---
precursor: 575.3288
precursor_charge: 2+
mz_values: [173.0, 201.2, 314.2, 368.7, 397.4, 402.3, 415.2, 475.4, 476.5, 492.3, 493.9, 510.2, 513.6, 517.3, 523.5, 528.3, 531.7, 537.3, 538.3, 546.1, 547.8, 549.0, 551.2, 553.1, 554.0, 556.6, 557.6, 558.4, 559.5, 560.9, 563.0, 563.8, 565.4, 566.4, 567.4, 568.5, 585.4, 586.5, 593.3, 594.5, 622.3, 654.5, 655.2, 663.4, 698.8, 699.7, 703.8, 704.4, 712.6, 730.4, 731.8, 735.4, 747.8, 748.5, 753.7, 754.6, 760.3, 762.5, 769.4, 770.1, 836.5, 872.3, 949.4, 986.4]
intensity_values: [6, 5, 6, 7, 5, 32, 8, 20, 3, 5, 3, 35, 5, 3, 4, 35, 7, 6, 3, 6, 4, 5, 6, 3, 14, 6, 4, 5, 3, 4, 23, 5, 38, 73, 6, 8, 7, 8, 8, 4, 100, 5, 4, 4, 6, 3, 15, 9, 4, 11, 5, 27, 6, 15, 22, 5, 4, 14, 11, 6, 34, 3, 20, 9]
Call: SLLTLGYPASK
Confidence in the match: 99%
Mods: none
Monoisotopic mass: 1148.6441 Da
Mass error: -0.9 ppm
Cleavages seen: 6 of 10
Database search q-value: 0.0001
Annotation: y6 = 622.3, parent-H2O^2+ = 566.4, y5 = 565.4, b5 = 528.3, y8 = 836.5, y4 = 402.3, y7 = 735.4, y9^2+ = 475.4, y9 = 949.4, b7 = 748.5, b7-H2O = 730.4, b4 = 415.2, b6 = 585.4, b3 = 314.2, a2 = 173.0, b2 = 201.2, b4-H2O = 397.4

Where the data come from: The study's record names Bathymodiolus thermophilus and Bathymodiolus azoricus. Experimental condition: material: gill tissue. Digested with trypsin. Fragments were measured at unit resolution, so match them within 0.5 m/z.